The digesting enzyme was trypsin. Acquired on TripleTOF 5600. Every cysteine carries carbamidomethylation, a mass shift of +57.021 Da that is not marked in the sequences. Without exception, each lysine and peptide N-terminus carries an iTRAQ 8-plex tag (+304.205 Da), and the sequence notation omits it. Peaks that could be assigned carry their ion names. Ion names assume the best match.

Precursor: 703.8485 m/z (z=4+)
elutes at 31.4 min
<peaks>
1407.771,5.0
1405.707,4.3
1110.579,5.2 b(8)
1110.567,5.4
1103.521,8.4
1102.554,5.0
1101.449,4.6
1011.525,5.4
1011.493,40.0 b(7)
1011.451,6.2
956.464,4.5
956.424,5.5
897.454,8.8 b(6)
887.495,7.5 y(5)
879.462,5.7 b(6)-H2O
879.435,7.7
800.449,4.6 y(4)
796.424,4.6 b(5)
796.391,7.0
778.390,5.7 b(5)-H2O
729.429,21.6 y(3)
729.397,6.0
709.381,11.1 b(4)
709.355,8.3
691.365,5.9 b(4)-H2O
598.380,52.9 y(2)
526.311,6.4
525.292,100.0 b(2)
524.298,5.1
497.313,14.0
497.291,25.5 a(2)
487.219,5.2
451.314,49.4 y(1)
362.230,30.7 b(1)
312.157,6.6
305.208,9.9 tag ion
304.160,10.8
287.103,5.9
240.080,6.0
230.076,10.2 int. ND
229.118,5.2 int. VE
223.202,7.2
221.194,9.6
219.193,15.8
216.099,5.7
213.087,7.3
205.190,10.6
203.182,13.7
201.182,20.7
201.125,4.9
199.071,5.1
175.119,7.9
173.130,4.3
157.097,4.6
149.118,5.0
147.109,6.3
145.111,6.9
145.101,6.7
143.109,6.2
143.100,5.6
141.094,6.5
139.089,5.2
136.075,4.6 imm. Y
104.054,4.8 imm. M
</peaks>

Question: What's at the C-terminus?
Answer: It is lysine (K).

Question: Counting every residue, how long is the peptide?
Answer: It contains 21 residues.

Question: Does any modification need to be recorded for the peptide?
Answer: None to report.

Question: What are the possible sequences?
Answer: GYPSSTNVETVNDGAESAMFK [near certain, 99%]

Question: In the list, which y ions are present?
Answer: y1, y2, y3, y4 and y5.

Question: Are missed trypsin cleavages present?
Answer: None present.